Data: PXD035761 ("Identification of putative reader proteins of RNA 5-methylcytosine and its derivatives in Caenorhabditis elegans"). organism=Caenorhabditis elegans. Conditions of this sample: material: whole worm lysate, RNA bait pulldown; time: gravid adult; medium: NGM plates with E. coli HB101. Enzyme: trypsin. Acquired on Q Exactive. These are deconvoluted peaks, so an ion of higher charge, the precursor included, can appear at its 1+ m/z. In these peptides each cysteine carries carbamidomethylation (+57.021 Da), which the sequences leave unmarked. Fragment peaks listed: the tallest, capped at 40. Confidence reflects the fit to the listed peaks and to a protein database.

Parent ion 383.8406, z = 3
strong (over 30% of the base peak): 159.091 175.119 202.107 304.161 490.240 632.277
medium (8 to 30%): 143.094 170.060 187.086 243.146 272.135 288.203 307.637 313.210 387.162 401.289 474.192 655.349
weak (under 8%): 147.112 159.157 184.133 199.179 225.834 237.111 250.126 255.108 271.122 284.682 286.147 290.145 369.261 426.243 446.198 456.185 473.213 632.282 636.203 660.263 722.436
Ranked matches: {"DRN(deam)SWWER": 0.99}
PTMs: deamidation on N3 | Elemental formula: C50H68N16O16 | Calculated monoisotopic mass: 1148.4999 Da | Matched intensity: 57% | Taxon: Caenorhabditis elegans | Order not fixed by the main ion series: D1-R2
Peaks accounted for:
immonium W 159.091
y1+ 175.119
y3-NH3++ 237.111
b2-NH3+ 255.108
b2+ 272.135
y2-H2O+ 286.147
y2+ 304.161
b3+ 387.162
a4+ 446.198
b4-H2O+ 456.185
y3-NH3+ 473.213
b4+ 474.192
y3+ 490.240